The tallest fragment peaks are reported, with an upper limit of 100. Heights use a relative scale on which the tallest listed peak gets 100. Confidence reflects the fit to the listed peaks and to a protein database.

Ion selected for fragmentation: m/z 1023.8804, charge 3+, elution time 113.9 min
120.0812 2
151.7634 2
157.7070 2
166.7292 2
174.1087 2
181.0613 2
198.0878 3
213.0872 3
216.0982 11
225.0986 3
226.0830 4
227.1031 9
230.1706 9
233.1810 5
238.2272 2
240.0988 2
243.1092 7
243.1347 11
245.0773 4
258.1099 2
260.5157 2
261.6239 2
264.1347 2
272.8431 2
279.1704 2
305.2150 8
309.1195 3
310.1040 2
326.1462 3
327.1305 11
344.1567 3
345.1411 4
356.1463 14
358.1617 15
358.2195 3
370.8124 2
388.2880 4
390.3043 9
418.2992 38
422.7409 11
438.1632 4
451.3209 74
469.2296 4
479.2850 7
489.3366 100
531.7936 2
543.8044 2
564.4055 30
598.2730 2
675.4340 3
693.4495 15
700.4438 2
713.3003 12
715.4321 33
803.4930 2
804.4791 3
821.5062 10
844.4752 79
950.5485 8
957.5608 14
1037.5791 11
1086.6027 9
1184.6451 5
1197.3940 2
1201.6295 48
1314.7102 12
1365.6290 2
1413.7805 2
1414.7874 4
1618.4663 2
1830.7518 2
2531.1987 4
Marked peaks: 451.3209: y1, 564.4055: y2, 693.4495: y3, 821.5062: y4, 950.5485: y5, 1037.5791: y6, 1184.6451: y7, 418.2992: b1, 489.3366: b2, 715.4321: b4, 844.4752: b5, 957.5608: b6, 1086.6027: b7, 1201.6295: b8, 1314.7102: b9, 1413.7805: b10, 675.4340: y3-H2O, 803.4930: y4-H2O, 804.4791: y4-NH3, 390.3043: a1, 198.0878: int. NT-H2O, 216.0982: int. NT, 227.1031: int. PE, 240.0988: int. EQ-H2O, 243.1092: int. QN, 243.1347: int. EL, 245.0773: int. ED, 258.1099: int. EQ, 326.1462: int. QNT-H2O, 327.1305: int. NTE-H2O, 344.1567: int. QNT, 345.1411: int. NTE, 356.1463: int. PEE, 358.1617: int. LED, 469.2296: int. PEEL, 598.2730: int. PEELE, 713.3003: int. PEELED, 120.0812: immonium F, 305.2150: cleaved tag, 1414.7874: b10 iso1
First choice: [+304.2071]-LAPEELEDLVQNTEFSEQELK[+304.2071] 0.99
Modified residues: a TMTpro tag on the N-terminus and a TMTpro tag on K21
Chemical formula: C123[13C]14H219N27[15N]4O47
Monoisotopic mass: 3068.6051 Da
Intensity explained: 86%
Cleavages seen: 16 of 20
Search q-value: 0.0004

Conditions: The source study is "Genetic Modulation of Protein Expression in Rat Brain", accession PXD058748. The specimen is from Rattus norvegicus. Protein digestion was performed with trypsin. Data were collected with HCD fragmentation on Orbitrap Fusion.